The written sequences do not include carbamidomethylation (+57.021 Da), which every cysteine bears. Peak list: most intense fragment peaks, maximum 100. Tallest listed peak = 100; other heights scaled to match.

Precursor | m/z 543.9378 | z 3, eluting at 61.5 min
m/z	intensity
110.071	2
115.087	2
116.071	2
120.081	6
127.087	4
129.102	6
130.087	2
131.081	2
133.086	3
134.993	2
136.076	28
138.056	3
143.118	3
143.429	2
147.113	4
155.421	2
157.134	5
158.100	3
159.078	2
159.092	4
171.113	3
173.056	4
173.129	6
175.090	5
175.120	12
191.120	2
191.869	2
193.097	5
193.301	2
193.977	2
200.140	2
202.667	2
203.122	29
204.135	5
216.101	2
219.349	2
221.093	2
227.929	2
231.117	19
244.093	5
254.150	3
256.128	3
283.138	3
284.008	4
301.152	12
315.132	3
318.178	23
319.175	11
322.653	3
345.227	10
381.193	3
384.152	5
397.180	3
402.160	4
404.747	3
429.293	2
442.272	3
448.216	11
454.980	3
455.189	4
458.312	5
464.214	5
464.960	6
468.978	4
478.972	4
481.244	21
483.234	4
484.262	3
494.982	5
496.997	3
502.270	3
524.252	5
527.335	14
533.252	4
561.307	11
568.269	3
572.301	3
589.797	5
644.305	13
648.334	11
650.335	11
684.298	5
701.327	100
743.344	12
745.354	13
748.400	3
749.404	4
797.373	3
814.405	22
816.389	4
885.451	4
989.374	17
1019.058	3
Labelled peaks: 147.113 -> y1 +K | 204.135 -> y2 +G | 318.178 -> y3 +N | 481.244 -> y4 +Y | 644.305 -> y5 +Y | 322.653 -> y5++ | 701.327 -> y6 +G | 814.405 -> y7 +L | 885.451 -> y8 +A | 231.117 -> b2 +MV | 502.270 -> b5 +LSA | 745.354 -> b8 +AGD | 816.389 -> b9 +A | 129.102 -> y1-H2O | 130.087 -> y1-NH3 | 301.152 -> y3-NH3 | 464.214 -> y4-NH3 | 684.298 -> y6-NH3 | 484.262 -> b5-H2O | 203.122 -> a2 | 131.081 -> internal-SA-CO | 143.118 -> internal-LG-CO | 159.078 -> internal-SA | 171.113 -> internal-LG | 173.056 -> internal-GD | 193.097 -> internal-GY-CO | 221.093 -> internal-GY | 244.093 -> internal-AGD | 315.132 -> internal-AAGD | 136.076 -> Imm-Y
Peptide matches:
1) MVLSAAGDALGYYNGK, 99%
Modifications: none
Precursor error: +2.9 ppm
Share of listed intensity explained: 55%
Backbone bonds with an ion: 10 of 15
From protein: ADP-ribosylhydrolase ARH1 (ADPRH, P54922)
Location: 8-23
Organism: Homo sapiens

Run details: The sample was sourced from Homo sapiens. Frag. method: HCD.